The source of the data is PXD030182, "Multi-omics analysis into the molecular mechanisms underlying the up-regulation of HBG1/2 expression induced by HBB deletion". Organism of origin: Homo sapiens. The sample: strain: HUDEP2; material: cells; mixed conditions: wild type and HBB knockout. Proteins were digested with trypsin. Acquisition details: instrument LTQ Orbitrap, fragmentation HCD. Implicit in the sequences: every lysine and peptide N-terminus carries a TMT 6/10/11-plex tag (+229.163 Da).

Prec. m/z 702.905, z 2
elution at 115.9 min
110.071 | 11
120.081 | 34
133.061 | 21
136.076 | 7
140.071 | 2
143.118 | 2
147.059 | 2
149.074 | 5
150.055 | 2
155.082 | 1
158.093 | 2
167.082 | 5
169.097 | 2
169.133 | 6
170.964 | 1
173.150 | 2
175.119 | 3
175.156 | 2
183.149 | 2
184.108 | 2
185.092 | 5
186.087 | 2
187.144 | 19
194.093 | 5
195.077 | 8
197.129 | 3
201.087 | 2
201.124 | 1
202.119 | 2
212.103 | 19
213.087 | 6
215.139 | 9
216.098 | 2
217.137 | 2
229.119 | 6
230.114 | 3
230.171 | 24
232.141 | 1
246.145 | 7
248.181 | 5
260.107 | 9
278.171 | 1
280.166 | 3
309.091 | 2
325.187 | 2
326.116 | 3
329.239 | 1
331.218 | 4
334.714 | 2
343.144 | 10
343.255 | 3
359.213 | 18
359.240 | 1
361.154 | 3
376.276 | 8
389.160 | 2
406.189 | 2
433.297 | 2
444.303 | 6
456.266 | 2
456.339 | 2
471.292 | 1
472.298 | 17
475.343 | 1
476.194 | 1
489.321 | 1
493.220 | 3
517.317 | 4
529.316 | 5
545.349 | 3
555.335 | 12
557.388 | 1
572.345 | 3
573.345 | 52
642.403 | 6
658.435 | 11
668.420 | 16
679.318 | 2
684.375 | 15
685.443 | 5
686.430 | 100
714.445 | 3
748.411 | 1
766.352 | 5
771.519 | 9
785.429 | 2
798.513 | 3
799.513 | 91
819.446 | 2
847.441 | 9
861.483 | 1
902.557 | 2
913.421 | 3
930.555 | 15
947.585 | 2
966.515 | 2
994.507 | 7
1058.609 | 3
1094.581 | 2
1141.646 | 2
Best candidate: EITLLMQTLN (confidence 99%)
Modified residues: only the fixed ones | Formula: C59[13C]4H110N13[15N]O19S | Monoisotopic mass: 1403.7897 Da | Share of listed intensity explained: 66% | Cleavages seen: 9 of 9 | Source protein: Alpha-taxilin (TXLNA, P40222) | Location: 171-180 | Organism: Homo sapiens | Residues whose order the peaks leave open: none
Assigned peaks:
- y1, 133.061
- internal IT-CO, 187.144
- internal IT-H2O, 197.129
- internal QT-CO, 202.119
- internal QT-H2O, 212.103
- internal IT, 215.139
- y2-NH3, 229.119
- internal QT, 230.114
- whole tag, 230.171
- y2, 246.145
- internal MQ, 260.107
- a1, 331.218
- internal MQT-H2O, 343.144
- b1, 359.213
- internal MQT, 361.154
- a2, 444.303
- b2, 472.298
- a3, 545.349
- b3-H2O, 555.335
- b3, 573.345
- a4, 658.435
- b4-H2O, 668.420
- b4, 686.430
- a5, 771.519
- b5, 799.513
- a6, 902.557
- b6, 930.555
- b7, 1058.609
- b8-H2O, 1141.646